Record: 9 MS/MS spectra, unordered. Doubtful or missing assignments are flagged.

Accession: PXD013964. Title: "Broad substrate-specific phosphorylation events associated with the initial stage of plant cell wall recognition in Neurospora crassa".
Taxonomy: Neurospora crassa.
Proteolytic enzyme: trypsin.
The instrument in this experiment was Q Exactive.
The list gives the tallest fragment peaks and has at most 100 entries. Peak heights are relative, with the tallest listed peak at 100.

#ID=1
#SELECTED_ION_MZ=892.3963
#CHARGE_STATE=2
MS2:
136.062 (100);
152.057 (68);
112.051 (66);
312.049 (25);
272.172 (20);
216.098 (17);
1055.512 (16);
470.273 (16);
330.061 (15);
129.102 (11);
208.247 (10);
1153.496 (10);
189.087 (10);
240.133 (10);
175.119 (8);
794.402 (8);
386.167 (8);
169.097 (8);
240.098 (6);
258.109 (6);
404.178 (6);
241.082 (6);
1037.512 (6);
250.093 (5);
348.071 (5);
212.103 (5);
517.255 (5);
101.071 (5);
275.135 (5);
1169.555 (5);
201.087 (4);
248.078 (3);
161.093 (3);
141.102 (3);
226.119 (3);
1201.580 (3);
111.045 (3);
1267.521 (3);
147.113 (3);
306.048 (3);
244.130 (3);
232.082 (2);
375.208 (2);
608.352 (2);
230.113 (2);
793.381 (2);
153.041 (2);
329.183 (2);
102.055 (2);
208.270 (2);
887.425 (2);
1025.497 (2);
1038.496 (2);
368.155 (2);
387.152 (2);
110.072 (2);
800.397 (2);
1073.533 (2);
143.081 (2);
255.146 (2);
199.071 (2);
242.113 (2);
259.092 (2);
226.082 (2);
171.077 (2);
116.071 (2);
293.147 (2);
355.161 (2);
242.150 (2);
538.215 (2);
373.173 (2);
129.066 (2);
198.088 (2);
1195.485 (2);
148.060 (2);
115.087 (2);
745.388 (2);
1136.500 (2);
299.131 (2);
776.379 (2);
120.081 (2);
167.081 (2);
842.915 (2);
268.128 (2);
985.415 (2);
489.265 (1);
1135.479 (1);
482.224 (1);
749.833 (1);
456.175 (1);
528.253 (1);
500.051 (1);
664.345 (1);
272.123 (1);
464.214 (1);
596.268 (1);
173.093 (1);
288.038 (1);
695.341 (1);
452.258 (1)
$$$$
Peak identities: 272.172 is y2, 1055.512 is y11-H3PO4, 470.273 is y4, 1153.496 is y11, 189.087 is b2, 175.119 is y1, 386.167 is b4-H2O, 258.109 is b3-H2O, 404.178 is b4, 101.071 is imm. Q, 1169.555 is y12-H3PO4, 161.093 is a2, 329.183 is int SQL, 887.425 is y9-H3PO4, 387.152 is b4-NH3, 800.397 is y8-H3PO4, 255.146 is y2-NH3, 171.077 is b2-H2O, 1135.479 is y11-H2O, 452.258 is y4-H2O
Potential peptides:
1. STSQLNPASSSSS[+79.9663]PTPR - 0.55
2. STSQLNPASSS[+79.9663]SSPTPR - 0.15
3. STSQLNPASS[+79.9663]SSSPTPR - 0.10
4. STSQLNPASSSS[+79.9663]SPTPR - 0.10
Same sequence; the site is what is uncertain.
Source protein: BZIP domain-containing protein (NCU03654, Q1K6Q2) | Position in protein: 221-237

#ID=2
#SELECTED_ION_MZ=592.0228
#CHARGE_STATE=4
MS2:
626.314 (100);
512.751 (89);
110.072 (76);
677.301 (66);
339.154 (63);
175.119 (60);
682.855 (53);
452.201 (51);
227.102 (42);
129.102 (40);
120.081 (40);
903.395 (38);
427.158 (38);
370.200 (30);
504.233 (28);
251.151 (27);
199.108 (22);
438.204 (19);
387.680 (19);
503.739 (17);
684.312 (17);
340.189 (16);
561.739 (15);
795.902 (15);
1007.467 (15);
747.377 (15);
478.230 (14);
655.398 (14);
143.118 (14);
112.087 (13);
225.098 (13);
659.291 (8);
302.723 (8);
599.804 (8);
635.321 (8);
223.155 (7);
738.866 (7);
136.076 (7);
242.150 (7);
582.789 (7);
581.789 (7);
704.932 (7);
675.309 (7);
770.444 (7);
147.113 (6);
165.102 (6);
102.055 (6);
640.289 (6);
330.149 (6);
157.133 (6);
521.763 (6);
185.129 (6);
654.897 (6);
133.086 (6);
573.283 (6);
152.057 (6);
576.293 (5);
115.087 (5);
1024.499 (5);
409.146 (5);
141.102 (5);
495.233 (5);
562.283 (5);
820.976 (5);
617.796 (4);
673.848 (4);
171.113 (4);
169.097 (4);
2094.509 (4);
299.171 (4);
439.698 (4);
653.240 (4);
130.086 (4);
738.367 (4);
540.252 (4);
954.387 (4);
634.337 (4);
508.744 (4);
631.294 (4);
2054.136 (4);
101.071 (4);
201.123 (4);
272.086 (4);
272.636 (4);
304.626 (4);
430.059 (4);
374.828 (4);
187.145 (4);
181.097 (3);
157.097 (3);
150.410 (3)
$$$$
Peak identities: 626.314 is y12-H3PO4(2+), 512.751 is y9-H3PO4(2+), 110.072 is imm. H, 677.301 is b6, 339.154 is b6(2+), 175.119 is y1, 682.855 is y13-H3PO4(2+), 452.201 is b8(2+), 227.102 is int PE, 129.102 is int GV-CO, 903.395 is b8, 427.158 is int HSSD, 370.200 is b3-H2O, 251.151 is b2, 199.108 is int PE-CO, 387.680 is b7(2+), 684.312 is y6-H3PO4, 340.189 is int PEL, 561.739 is y9(2+), 795.902 is y15-H3PO4(2+), 747.377 is y14-H3PO4(2+), 478.230 is y4, 112.087 is imm. R-NH3, 225.098 is int HS, 659.291 is b6-H2O, 223.155 is a2, 242.150 is int LAG, 675.309 is y12(2+), 102.055 is imm. E, 330.149 is b6-H2O(2+), 157.133 is int LA-CO, 185.129 is int LA, 1024.499 is y9-H3PO4, 508.744 is b9(2+), 272.636 is b5-H2O(2+), 374.828 is y9(3+), 157.097 is int GV
Potential peptides:
1. HLHSSDPELAGVPSRHS[+79.9663]SSER - 0.60
2. HLHSSDPELAGVPS[+79.9663]RHSSSER - 0.35
Same sequence; the site is what is uncertain.
Source protein: Amino-acid permease inda1 (NCU07129, Q7S6C3) | Position in protein: 5-25

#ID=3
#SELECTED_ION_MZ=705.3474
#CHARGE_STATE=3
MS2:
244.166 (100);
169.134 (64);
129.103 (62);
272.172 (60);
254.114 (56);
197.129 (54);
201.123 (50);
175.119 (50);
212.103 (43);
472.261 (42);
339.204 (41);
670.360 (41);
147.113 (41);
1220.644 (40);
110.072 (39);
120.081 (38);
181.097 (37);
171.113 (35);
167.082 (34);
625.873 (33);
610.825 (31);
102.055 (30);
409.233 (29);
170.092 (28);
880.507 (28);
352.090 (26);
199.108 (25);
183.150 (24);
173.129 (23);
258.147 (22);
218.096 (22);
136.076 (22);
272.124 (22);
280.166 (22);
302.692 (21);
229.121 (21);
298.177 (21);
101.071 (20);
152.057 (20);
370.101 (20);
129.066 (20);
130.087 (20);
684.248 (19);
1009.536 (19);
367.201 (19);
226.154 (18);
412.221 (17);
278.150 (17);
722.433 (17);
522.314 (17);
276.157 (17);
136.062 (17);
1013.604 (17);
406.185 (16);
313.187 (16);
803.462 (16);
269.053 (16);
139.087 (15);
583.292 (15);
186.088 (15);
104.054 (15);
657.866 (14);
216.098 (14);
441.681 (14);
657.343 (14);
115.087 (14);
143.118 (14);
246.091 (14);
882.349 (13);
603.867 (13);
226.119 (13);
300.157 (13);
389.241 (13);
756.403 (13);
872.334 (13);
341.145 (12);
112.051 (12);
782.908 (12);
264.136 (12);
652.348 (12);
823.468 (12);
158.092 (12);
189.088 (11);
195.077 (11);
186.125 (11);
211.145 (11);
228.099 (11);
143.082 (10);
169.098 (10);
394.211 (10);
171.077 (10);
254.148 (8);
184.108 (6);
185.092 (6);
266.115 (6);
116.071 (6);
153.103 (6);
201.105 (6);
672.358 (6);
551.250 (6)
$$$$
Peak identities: 272.172 is y2, 175.119 is y1, 1220.644 is y11, 110.072 is imm. H, 610.825 is y11(2+), 102.055 is imm. E, 409.233 is y3, 880.507 is y8, 352.090 is b3-H2O, 272.124 is b3-H3PO4, 370.101 is b3, 1009.536 is y9, 722.433 is y6, 522.314 is y4, 823.468 is y7, 158.092 is y1-NH3, 189.088 is b2, 171.077 is b2-H2O
Potential peptides:
1. STT[+79.9663]LPVTNPNEGTSLLHPR - 0.55
2. ST[+79.9663]TLPVTNPNEGTSLLHPR - 0.25
3. S[+79.9663]TTLPVTNPNEGTSLLHPR - 0.20
Same sequence; the site is what is uncertain.
Source protein: Proteasome activator subunit 3/P28 gamma (NCU07447, Q7SF08) | Position in protein: 450-468

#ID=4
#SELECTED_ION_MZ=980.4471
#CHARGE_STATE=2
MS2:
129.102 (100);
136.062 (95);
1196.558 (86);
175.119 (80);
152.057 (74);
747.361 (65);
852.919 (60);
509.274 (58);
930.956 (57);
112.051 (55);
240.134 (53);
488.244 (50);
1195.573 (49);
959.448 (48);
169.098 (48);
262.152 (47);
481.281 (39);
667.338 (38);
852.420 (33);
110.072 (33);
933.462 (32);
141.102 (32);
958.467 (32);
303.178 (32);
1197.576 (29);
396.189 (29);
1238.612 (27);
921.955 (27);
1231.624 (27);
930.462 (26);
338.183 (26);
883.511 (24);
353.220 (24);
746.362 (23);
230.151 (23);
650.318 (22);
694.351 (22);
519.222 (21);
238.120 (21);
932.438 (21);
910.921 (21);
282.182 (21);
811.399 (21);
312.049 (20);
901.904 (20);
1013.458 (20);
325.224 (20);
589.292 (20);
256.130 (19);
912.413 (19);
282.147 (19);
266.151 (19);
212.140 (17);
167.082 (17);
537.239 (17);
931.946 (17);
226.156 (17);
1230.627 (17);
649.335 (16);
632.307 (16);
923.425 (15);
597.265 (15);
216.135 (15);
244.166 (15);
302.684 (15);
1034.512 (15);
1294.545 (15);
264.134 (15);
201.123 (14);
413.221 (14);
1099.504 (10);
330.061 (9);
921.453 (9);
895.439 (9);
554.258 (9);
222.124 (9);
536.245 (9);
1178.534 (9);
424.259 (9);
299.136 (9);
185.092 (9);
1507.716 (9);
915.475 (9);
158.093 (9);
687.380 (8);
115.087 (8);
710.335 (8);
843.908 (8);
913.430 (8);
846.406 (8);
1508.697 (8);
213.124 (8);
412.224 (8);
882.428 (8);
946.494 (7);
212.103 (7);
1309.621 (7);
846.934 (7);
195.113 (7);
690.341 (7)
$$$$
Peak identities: 175.119 is y1, 747.361 is y7, 852.919 is y17-H3PO4(2+) 13C, 509.274 is int PPSNL, 488.244 is y4, 1195.573 is y12-H3PO4, 262.152 is y2, 667.338 is b7, 852.420 is y17-H3PO4(2+), 958.467 is y9, 396.189 is int PPSN, 650.318 is b7-NH3, 238.120 is b3-H2O, 282.182 is int LPA, 589.292 is y5, 256.130 is b3, 282.147 is int PPS, 537.239 is b6-NH3, 649.335 is b7-H2O, 264.134 is int PPS-H2O, 554.258 is b6, 536.245 is b6-H2O, 299.136 is int PSN, 158.093 is y1-NH3, 690.341 is y6
Potential peptides:
1. TGPPSNLPAS[+79.9663]PNGTTPESR - 0.99
Mass error: +3.1 ppm | Source protein: Nuclear import and export protein Msn5 (NCU02387, Q7S4P7) | Position in protein: 1012-1030 | Residues the ladder does not order: T1-P3, P4-N6, P8-S10, P11-N12, P16-E17

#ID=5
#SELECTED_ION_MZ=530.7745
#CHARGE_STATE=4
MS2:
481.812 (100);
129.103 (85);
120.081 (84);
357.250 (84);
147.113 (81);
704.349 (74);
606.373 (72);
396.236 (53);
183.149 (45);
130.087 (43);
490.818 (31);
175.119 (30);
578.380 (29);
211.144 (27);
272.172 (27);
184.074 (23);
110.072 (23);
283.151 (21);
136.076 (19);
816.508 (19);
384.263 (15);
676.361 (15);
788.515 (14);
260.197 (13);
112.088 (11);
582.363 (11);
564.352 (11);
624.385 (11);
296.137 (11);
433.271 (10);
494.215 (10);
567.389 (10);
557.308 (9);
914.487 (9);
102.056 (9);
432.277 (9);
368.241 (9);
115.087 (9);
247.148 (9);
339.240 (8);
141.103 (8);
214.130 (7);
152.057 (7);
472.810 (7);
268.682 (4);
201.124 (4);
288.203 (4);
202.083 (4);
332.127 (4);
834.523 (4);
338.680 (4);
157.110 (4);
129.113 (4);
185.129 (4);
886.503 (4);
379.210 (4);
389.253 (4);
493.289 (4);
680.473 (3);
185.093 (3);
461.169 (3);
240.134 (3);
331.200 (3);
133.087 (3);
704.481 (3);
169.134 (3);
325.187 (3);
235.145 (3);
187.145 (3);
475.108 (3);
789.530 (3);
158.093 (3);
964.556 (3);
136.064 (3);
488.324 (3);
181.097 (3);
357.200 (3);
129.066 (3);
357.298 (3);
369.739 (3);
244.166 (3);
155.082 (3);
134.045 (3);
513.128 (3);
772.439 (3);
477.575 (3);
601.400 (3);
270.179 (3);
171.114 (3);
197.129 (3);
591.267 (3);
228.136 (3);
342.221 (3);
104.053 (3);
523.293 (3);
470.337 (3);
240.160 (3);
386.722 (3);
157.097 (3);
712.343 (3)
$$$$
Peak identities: 129.103 is y1-H2O, 147.113 is y1, 130.087 is y1-NH3, 211.144 is b2-NH3, 384.263 is b4, 582.363 is b6, 564.352 is b6-H2O, 557.308 is y6-NH3, 389.253 is y4, 772.439 is y8, 386.722 is y8(2+), 712.343 is y14-H2O(2+)
Potential peptides:
1. KVGVPTPINSSTS[+79.9663]PTANGGKK - 0.35
2. KVGVPTPINSS[+79.9663]TSPTANGGKK - 0.15
3. KVGVPTPINSST[+79.9663]SPTANGGKK - 0.15
4. KVGVPTPINS[+79.9663]STSPTANGGKK - 0.15
Same sequence; the site is what is uncertain.
Source protein: Protein phosphatase PP2A regulatory subunit B (rgb-1, V5IPN6) | Position in protein: 403-423

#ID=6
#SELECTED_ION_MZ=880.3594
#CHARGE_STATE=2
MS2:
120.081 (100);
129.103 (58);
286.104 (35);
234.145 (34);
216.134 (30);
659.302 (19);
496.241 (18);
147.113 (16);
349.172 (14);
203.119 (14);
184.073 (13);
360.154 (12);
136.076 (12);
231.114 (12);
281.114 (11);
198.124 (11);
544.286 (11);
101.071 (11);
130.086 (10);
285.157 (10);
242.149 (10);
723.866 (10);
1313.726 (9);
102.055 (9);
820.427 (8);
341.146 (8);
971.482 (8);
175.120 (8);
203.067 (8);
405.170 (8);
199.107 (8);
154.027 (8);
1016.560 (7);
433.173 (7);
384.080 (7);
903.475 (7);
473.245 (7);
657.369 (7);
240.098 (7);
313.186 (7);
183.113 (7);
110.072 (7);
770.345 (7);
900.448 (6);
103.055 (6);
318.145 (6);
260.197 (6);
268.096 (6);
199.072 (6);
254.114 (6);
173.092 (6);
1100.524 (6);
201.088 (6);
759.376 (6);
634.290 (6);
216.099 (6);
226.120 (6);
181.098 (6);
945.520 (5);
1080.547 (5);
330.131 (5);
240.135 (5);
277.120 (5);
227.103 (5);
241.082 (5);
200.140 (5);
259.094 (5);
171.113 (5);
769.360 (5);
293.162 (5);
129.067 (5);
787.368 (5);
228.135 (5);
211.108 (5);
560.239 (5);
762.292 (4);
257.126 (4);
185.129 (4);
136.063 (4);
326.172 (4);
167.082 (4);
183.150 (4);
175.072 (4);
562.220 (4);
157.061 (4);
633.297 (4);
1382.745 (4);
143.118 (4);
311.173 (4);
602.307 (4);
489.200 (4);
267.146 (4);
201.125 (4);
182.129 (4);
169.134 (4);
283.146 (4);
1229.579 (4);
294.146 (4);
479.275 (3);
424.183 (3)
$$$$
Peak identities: 120.081 is imm. F, 129.103 is y1-H2O, 286.104 is b3-H3PO4, 234.145 is y2, 216.134 is y2-H2O, 659.302 is y5, 496.241 is y4, 147.113 is y1, 349.172 is y3, 136.076 is imm. Y, 101.071 is imm. Q, 130.086 is y1-NH3, 242.149 is int LQ, 102.055 is imm. E, 971.482 is y8, 203.067 is b2, 433.173 is b4-H3PO4, 384.080 is b3, 313.186 is int ALQ, 770.345 is y6-NH3, 900.448 is y7, 173.092 is int EA-CO, 1100.524 is y9, 201.088 is int EA, 330.131 is int EEA, 277.120 is int FE, 241.082 is int EE-H2O, 259.094 is int EE, 769.360 is y6-H2O, 787.368 is y6, 762.292 is b7-H3PO4, 185.129 is int AL, 175.072 is a2, 562.220 is b5-H3PO4, 1229.579 is y10
Potential peptides:
1. SDT[+79.9663]FEEALQYFDSK - 0.95
2. S[+79.9663]DTFEEALQYFDSK - 0.05
Same sequence; the site is what is uncertain.
Mass error: +0.9 ppm | Source protein: KH domain-containing protein (NCU05266, Q7S859) | Position in protein: 806-819 | Residues the ladder does not order: S1-D2

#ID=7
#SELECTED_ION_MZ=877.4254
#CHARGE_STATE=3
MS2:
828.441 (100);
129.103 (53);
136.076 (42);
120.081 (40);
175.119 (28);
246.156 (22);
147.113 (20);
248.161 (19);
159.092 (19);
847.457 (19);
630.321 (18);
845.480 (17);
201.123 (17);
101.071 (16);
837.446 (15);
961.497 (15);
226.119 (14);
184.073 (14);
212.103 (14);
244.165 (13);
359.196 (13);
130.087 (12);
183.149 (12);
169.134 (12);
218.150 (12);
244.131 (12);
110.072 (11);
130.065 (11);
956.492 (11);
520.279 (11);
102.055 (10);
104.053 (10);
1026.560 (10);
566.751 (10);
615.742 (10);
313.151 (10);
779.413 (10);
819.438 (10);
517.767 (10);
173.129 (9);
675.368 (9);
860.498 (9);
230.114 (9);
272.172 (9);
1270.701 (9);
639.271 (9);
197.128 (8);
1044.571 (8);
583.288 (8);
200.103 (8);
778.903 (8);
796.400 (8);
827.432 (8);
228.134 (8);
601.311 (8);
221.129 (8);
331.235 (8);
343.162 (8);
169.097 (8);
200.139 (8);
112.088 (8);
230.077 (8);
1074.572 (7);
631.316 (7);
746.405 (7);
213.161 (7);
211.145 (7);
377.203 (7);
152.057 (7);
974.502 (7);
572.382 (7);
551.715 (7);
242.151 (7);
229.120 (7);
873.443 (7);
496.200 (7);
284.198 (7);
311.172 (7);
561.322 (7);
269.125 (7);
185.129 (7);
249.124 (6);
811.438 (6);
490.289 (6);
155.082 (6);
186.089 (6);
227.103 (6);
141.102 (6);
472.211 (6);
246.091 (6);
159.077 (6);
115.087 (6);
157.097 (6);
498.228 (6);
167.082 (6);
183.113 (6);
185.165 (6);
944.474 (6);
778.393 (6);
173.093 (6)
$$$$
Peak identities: 129.103 is y1-H2O, 120.081 is imm. F, 147.113 is y1, 248.161 is y2, 159.092 is imm. W, 847.457 is y8, 101.071 is imm. Q, 961.497 is y9, 359.196 is y3-H2O, 130.087 is y1-NH3, 956.492 is b9-H2O, 102.055 is imm. E, 675.368 is y6, 221.129 is a2, 746.405 is y7, 377.203 is y3, 974.502 is b9, 873.443 is b8, 561.322 is y5, 269.125 is int PNG, 249.124 is b2, 490.289 is y4, 944.474 is y9-NH3
Potential peptides:
1. FTDKPNGLTVT[+79.9663]QTWNTANALETK - 0.50
2. FTDKPNGLTVTQT[+79.9663]WNTANALETK - 0.45
3. FTDKPNGLT[+79.9663]VTQTWNTANALETK - 0.05
Same sequence; the site is what is uncertain.
Source protein: Mitochondrial outer membrane protein porin (B7H23.070, P07144) | Position in protein: 61-83

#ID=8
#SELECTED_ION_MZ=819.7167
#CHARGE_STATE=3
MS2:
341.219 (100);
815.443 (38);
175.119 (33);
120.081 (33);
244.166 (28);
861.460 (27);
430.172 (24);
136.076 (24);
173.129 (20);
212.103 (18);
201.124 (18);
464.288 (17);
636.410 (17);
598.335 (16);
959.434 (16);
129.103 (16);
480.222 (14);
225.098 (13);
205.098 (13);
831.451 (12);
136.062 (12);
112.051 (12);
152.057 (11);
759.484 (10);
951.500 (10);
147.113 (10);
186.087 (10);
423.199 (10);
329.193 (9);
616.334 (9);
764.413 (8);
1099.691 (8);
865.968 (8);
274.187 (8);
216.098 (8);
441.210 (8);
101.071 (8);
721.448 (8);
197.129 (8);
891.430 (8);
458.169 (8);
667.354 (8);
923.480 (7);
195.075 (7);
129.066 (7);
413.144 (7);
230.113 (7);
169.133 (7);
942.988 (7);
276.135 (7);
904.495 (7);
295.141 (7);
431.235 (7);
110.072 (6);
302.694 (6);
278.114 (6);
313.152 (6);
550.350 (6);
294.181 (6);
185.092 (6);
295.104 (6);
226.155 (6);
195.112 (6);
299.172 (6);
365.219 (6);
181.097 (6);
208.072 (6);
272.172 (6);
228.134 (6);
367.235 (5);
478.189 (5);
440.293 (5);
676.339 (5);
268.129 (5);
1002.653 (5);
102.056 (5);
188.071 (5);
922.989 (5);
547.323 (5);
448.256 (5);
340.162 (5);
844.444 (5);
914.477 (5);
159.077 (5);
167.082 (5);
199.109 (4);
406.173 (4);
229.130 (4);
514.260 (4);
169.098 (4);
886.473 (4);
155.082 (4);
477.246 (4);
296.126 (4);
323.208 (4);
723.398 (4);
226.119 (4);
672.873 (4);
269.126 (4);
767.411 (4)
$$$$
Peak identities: 815.443 is y15(2+), 175.119 is y1, 136.076 is imm. Y, 951.500 is y18(2+), 616.334 is y11(2+), 865.968 is y16(2+), 101.071 is imm. Q, 458.169 is b4-H3PO4, 942.988 is y18-NH3(2+), 295.104 is b3-H3PO4, 208.072 is b2-H2O, 922.989 is y17(2+), 448.256 is y8-NH3(2+), 914.477 is y17-NH3(2+), 723.398 is y13(2+), 672.873 is y12(2+)
Potential peptides:
1. [-17.0265]-QNS[+79.9663]YGNTPSTISMTARPTPSKR - 0.80
2. [-17.0265]-QNSY[+79.9663]GNTPSTISMTARPTPSKR - 0.05
Same sequence; the site is what is uncertain.
Source protein: Nuclear rim protein 1 (NCU04386, Q7RZ86) | Position in protein: 366-387

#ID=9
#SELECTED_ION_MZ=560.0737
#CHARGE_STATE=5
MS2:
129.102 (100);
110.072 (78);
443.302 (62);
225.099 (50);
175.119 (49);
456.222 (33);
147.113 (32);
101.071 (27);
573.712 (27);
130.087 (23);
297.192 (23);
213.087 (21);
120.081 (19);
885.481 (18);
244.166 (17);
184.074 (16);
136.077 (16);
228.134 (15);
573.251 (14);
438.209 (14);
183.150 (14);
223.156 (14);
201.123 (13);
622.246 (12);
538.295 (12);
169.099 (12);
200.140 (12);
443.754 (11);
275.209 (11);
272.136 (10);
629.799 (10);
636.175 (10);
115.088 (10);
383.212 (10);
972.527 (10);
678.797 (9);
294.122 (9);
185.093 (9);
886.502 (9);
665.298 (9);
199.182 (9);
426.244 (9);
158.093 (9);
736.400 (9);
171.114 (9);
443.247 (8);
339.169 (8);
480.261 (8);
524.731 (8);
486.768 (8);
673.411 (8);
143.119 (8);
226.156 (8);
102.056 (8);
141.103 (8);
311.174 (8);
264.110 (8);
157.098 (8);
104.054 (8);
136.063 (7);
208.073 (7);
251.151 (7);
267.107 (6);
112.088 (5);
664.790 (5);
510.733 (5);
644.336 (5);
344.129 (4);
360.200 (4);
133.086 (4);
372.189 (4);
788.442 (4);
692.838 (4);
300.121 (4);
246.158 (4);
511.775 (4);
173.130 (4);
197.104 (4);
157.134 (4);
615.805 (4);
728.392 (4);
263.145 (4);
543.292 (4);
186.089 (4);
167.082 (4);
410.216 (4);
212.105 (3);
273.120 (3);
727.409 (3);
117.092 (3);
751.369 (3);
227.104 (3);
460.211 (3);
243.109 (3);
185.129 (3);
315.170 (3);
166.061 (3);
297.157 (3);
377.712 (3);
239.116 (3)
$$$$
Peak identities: 129.102 is y1-H2O, 110.072 is imm. H, 443.302 is y4, 225.099 is b2, 147.113 is y1, 101.071 is imm. Q, 573.712 is b9(2+), 130.087 is y1-NH3, 297.192 is int PAK, 885.481 is y8, 228.134 is int GGL, 573.251 is b10-H3PO4(2+), 622.246 is b10(2+), 275.209 is y2, 629.799 is b11-H3PO4(2+), 636.175 is b5, 972.527 is y9, 678.797 is b11(2+), 294.122 is b3-H3PO4, 443.247 is y8(2+), 480.261 is int PREP, 524.731 is b9-H3PO4(2+), 486.768 is y9(2+), 673.411 is y6, 102.056 is imm. E, 104.054 is imm. M, 112.088 is imm. R-NH3, 344.129 is int PDM, 788.442 is y7, 300.121 is int SPD, 197.104 is a2, 460.211 is b8-H3PO4(2+), 243.109 is int QGG
Potential peptides:
1. SHS[+79.9663]EDQPREPIQGGLLSPDMVPAKK - 0.95
Mass error: +0.3 ppm | Source protein: non-specific serine/threonine protein kinase (stk-31, Q7S6A6) | Position in protein: 614-638 | Residues the ladder does not order: S1-H2, S3-D5, Q6-E9, Q12-L16, M20-V21, P22-A23